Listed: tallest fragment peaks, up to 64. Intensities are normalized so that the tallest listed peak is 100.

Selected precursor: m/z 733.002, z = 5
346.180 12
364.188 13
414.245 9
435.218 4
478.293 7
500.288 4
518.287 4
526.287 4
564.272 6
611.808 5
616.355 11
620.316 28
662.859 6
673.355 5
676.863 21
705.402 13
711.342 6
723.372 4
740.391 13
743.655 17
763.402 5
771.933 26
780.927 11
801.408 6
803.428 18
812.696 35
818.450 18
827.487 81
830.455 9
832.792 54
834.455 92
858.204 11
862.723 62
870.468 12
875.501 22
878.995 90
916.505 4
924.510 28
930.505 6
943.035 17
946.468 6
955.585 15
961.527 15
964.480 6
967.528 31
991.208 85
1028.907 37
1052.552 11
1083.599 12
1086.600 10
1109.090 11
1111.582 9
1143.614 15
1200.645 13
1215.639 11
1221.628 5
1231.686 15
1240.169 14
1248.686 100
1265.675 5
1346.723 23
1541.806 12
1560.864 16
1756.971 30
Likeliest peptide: GGVLSYLAEFKPLGDTQKPVTLDFEKPLVELEK
How sure: 99%
Elemental formula: C170H270N38O51
Explained intensity: 63%
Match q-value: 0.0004
Order not shown by the fragments: G1-Y6, P12-L13, G14-D15, T16-Q17, T21-L22, F24-E25, P27-V29, E30-K33
What each peak is: y4 (518.287) | y7 (827.487) | y7++ (414.245) | y8 (955.585) | y8++ (478.293) | y10 (1231.686) | y10++ (616.355) | y11 (1346.723) | y13 (1560.864) | y13++ (780.927) | y14++ (830.455) | y15 (1756.971) | y15++ (878.995) | y16++ (943.035) | y18+++ (705.402) | y20++ (1143.614) | y22++ (1248.686) | y22+++ (832.792) | y23+++ (875.501) | y24+++ (924.510) | y25+++ (967.528) | y26+++ (991.208) | y27+++ (1028.907) | b23++ (1215.639) | y13-H2O++ (771.933) | y15-NH3++ (870.468) | y22-NH3++ (1240.169) | internal-LSY-H2O (346.180) | internal-LSY (364.188) | internal-PVTLD (526.287) | internal-PVTLDF (673.355)

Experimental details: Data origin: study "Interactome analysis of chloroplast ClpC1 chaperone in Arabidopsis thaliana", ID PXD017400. Taxon: Arabidopsis thaliana. The sample: material: rosette leaf, StrepTactin affinity eluate. Peptides were generated by digestion with trypsin. Recorded on Q Exactive.